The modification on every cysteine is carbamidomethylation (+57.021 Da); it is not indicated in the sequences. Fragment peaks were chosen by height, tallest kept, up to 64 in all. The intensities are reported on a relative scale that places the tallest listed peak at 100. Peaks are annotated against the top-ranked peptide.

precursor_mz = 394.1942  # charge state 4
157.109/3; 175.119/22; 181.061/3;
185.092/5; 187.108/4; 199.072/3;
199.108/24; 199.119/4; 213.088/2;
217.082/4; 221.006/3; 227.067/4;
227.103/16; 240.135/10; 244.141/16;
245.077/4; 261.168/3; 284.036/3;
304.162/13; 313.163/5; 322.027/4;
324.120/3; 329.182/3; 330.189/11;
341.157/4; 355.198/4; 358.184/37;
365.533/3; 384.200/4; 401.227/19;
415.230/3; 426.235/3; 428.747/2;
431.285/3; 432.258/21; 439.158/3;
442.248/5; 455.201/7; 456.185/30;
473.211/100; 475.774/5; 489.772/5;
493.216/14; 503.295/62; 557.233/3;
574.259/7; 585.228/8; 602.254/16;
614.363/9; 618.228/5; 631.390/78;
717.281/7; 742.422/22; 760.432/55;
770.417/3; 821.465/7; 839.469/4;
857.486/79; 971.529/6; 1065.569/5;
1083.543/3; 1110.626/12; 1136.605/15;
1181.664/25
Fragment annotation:
y1 +R: 175.119
y2 +E: 304.162
y3 +K: 432.258
y4 +A: 503.295
y5 +K: 631.390
y6 +E: 760.432
y7 +P: 857.486
b2 +RS: 244.141
b3 +N: 358.184
b4 +D: 473.211
b5 +E: 602.254
b6 +D: 717.281
y1-18: 157.109
y3-17: 415.230
y5-17: 614.363
y6-18: 742.422
y7-18: 839.469
y9-18: 1083.543
b3-17: 341.157
b4-18: 455.201
b4-17: 456.185
b5-17: 585.228
a3: 330.189
a5: 574.259
int(DP-28): 185.092
int(PE-28): 199.108
int(DP): 213.088
int(DE-28): 217.082
int(DE-18): 227.067
int(PE): 227.103
int(DE): 245.077
int(EKA): 329.182
int(PEK): 355.198
int(PEKA): 426.235
Possible identities:
1. RSNDEDPEKAKER (confidence 99%)
Precursor mass error: -1.0 ppm | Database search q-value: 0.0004 | Cleavage: one end was not made by the enzyme

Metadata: organism=Caenorhabditis elegans. Conditions of this sample: strain: syp-4::ha(ie29); gfp::cosa-1(meIs8); genotype: HA-tagged SYP-4, GFP-tagged COSA-1; material: meiotic nuclei from germline; time: young adult (48 hours after L1); medium: peptone-enriched nematode growth medium with E. coli OP50; treatment: bait: anti-HA antibody (SYP-4::HA); extract: anti-HA immunoprecipitation, in-gel digestion. Digestion: chymotrypsin.